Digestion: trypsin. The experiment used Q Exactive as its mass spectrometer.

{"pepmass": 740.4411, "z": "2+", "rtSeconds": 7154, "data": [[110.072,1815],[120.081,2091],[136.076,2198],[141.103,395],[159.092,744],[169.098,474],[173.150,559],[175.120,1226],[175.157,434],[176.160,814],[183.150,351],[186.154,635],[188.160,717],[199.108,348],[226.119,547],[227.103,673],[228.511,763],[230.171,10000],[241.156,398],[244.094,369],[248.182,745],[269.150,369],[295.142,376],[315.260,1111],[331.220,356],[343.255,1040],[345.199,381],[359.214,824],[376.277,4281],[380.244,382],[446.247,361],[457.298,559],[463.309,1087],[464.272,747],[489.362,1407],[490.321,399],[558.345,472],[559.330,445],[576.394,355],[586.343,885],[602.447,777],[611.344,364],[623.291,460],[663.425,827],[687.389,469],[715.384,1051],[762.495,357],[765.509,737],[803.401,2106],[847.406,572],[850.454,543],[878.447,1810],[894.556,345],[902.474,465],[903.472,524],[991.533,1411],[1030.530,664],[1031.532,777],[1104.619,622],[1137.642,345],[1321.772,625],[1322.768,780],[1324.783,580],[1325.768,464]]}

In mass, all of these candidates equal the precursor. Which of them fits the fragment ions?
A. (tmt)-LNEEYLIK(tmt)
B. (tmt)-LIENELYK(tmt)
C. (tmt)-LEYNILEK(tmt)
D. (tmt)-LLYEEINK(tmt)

Answer: A

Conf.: confident, 99%
Assigned peaks: 136.076 is Y immonium; 230.171 is intact tag; 315.260 is a1; 343.255 is b1; 376.277 is y1; 457.298 is b2; 489.362 is y2; 558.345 is a3; 586.343 is b3; 602.447 is y3; 687.389 is a4; 715.384 is b4; 765.509 is y4; 850.454 is a5; 878.447 is b5; 894.556 is y5; 991.533 is b6; 1104.619 is b7; 1137.642 is y7